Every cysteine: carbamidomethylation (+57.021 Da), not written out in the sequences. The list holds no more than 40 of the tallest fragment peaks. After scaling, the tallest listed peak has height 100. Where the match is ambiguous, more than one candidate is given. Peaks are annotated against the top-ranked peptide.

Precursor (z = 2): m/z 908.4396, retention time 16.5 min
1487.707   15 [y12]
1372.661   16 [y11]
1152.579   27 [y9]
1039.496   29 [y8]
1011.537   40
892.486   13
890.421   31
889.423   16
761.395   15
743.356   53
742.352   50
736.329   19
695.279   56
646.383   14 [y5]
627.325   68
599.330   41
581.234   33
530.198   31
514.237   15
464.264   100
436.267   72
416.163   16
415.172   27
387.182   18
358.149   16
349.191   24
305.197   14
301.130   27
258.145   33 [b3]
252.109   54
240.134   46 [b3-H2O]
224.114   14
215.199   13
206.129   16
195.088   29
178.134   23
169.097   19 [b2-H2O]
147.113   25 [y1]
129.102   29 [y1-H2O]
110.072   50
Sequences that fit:
1) VSAAN[Deamidated]GYIDYDKLEEK, secure
Elemental formula: C80H122N18O30 | Calculated monoisotopic mass: 1814.8574 Da | Mass error: +4.0 ppm | Neutral mass: 1814.865 Da | Order not fixed by the main ion series: V1-A3, G6-Y7, D9-D11, K12-E15

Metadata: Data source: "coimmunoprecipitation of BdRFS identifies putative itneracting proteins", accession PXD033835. organism=Brachypodium distachyon. The sample: material: leaf; health: healthy; extract: co-immunoprecipitation eluate, in-gel trypsin digest. The protease here was trypsin. Spectra were recorded on Q Exactive HF using HCD fragmentation.